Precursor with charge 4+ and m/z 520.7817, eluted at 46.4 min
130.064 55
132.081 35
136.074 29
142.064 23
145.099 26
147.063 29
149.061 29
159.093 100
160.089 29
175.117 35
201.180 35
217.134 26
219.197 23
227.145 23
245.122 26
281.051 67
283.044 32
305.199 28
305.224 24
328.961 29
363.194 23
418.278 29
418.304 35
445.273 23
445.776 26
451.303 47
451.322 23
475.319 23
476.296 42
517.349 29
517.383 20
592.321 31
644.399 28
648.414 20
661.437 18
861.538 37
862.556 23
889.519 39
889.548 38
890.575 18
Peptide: (itraq8)-RLSVEIWDWDLTSR, fairly high, 90%
Modified residues: an iTRAQ 8-plex tag on the N-terminus | Chemical formula: C87[13C]7H146N25[15N]O27 | Monoisotopic mass: 2079.1056 Da | Source protein: Protein kinase C (PRKCB, A0ABI7YS37) | Order taken from the database: R1-S3, V4-E5, I6-L11, T12-S13
Ions assigned:
159.093,immonium W
175.117,y1
245.122,y2-NH3
363.194,y3
445.273,b5²⁺
445.776,b5²⁺ iso1
644.399,b3-NH3
661.437,b3
889.548,b5

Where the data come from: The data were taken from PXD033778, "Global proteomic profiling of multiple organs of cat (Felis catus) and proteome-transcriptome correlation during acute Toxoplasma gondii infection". Species: Felis catus. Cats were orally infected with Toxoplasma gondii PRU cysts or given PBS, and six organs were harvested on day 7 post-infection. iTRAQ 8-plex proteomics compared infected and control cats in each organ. Recorded for this sample: time: 7 days post-infection. Proteins were digested with trypsin. Acquired on TripleTOF 5600.